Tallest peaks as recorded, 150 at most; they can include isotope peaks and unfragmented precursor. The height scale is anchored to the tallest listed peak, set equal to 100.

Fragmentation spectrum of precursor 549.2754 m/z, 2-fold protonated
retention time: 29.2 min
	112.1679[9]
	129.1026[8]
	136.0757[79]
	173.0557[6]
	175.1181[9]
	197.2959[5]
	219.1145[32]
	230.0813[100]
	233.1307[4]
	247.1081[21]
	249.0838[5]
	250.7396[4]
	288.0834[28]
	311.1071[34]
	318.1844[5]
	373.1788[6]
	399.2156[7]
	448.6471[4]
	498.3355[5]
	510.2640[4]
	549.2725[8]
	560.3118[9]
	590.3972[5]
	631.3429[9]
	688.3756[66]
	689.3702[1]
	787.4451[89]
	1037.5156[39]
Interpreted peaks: y1 +R 175.12, y5 560.31, y6 +A 631.34, y7 +G 688.38, y8 +V 787.45, b2 +YM[Oxidation] 311.11, y3-NH3 373.18, b2-CH4SO 247.11, precursor++ 549.27, immonium Y 136.08
Best candidate: YM[Oxidation]VGAGINTR (prob. 99%)
Elemental formula: C46H76N14O15S
Monoisotopic mass: 1096.5335 Da
Mass error: +2.5 ppm
Explained intensity: 55%
Backbone bonds with an ion: 5 of 9
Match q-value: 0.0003
Neutral mass: 1096.536 Da
Stretches of unproven order: Y1-M2, G6-T9

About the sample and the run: The sample: organism: Treponema pedis; material: cell pellet. The digesting enzyme was trypsin. Which instrument? Q Exactive.